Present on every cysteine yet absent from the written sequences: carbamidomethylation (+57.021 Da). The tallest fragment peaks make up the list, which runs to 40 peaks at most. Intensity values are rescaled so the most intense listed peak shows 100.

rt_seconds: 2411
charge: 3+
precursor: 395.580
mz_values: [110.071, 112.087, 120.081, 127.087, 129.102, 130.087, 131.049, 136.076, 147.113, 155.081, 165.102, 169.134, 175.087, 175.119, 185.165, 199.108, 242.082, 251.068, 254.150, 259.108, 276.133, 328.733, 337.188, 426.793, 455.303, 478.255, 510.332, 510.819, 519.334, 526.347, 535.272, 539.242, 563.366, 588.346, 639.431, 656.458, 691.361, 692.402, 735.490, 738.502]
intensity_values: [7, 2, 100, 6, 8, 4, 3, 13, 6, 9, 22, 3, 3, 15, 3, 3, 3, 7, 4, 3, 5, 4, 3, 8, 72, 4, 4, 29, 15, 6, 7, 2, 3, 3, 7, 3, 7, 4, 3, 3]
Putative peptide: FQGPVLLVRR (almost certain, 99%)
Mods: none; Elemental formula: C55H93N17O12; Cleavages seen: 5 of 9; From protein: Phosphatidylserine lipase ABHD16A (Abhd16a, Q9Z1Q2); Residues: 418-427; Order not fixed by the main ion series: P4-V5, L6-R9
What each peak is:
175.119: y1
656.458: y5
328.733: y5^2
426.793: y7^2
455.303: y8^2
519.334: y9^2
276.133: b2
526.347: y4-NH3
639.431: y5-NH3
738.502: y6-NH3
510.819: y9-NH3^2
259.108: b2-NH3
127.087: internal-GP-CO
155.081: internal-GP
254.150: internal-GPV
112.087: imm(R-NH3)
120.081: imm(F)

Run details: Species in the dataset: Homo sapiens and Mus musculus. Recorded for this sample: strain: C57BL/6; material: cerebellum; genotype: Sacs knockout; extract: whole tissue lysate (8 M urea); method: Orbitrap Exploris 480. Proteolysis was carried out with trypsin. The fragments were produced by HCD.